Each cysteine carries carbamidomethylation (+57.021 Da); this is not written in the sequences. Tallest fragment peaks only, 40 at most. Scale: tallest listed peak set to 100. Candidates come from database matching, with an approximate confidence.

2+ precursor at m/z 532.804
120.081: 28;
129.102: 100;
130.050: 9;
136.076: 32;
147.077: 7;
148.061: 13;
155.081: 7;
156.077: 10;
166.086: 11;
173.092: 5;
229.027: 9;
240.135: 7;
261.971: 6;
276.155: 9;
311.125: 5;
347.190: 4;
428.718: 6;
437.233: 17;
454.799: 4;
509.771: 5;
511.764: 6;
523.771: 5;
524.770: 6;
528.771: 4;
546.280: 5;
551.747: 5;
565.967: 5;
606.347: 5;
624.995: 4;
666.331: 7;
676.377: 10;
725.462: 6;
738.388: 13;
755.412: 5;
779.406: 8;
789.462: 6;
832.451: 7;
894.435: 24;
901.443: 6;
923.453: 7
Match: KM(ox)LISSIKE [0.90]
Mods: oxidation on M2
Explained intensity: 12%
Bonds covered: 3 of 8
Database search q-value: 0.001
Species: Homo sapiens
Assignments:
130.050  y1-H2O
148.061  y1
276.155  y2
546.280  y5-NH3
676.377  b6
789.462  b7

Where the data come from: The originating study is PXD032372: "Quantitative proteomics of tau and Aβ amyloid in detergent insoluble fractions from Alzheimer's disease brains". Source species: Homo sapiens. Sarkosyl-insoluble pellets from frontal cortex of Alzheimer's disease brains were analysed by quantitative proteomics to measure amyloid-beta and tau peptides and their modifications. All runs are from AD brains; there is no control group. Proteins were subjected to digestion with Lys-N. Measured on Orbitrap Eclipse (HCD).